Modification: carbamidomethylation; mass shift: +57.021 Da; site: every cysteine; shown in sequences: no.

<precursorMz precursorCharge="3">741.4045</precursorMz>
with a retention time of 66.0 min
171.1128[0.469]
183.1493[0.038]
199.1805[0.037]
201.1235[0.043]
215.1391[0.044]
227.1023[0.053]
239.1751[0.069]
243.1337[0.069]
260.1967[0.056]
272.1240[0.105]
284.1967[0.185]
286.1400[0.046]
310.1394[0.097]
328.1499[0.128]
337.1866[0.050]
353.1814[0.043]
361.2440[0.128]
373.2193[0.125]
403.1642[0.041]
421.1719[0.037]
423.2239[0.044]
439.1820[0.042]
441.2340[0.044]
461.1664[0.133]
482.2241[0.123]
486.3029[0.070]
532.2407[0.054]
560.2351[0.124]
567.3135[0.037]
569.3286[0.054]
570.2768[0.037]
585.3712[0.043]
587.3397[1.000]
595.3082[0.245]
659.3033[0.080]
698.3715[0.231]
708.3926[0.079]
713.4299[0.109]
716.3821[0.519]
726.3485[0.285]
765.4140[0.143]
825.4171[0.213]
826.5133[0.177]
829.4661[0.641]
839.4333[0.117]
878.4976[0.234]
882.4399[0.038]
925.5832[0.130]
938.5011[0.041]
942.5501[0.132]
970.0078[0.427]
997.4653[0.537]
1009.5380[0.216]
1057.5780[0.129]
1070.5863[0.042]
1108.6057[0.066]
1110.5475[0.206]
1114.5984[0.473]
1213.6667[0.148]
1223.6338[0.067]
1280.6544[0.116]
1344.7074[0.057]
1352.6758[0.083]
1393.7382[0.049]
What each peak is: y2 260.1967; y3 361.2440; y5 587.3397; y6 716.3821; y7 829.4661; y8 942.5501; y9 1057.5780; y10 1114.5984; y11 1213.6667; y12 1344.7074; y18^2+ 970.0078; b2 171.1128; b3 284.1967; b8 765.4140; b9 878.4976; b10 1009.5380; b11 1108.6057; b13 1280.6544; b14 1393.7382; y5-H2O 569.3286; y6-H2O 698.3715; int(TI) 215.1391; int(EP) 227.1023; int(EI) 243.1337; int(VGD) 272.1240; int(GDL) 286.1400; int(PET-H2O) 310.1394; int(PET) 328.1499; int(PPGT) 353.1814; int(MVGD) 403.1642; int(PETI) 441.2340; int(PPGTE) 482.2241; int(PPGTEI) 595.3082
Candidate peptides:
1) AVLPPGTEIMVGDLLEPETIK, high
Theoretical neutral mass: 2221.1916 Da; Precursor mass error: +0.0 ppm; Matched intensity: 67%; Protein match: Ycf39 protein (ycf39, P74029); Protein positions: 39-59; Species: Synechocystis sp.; Neutral mass: 2221.192 Da

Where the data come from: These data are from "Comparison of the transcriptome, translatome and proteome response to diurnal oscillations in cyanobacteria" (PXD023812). The analysed material came from Synechocystis sp. PCC 6803 substr. GT-I. Conditions of this sample: strain: PCC 6803 substrain GT-I; material: cells; medium: BG-11; setting: turbidostat photobioreactor, artificial day-night light regime, 7% CO2. The peptides result from digestion with trypsin. The peptide ions were fragmented by HCD; the mass spectrometer was Q Exactive HF.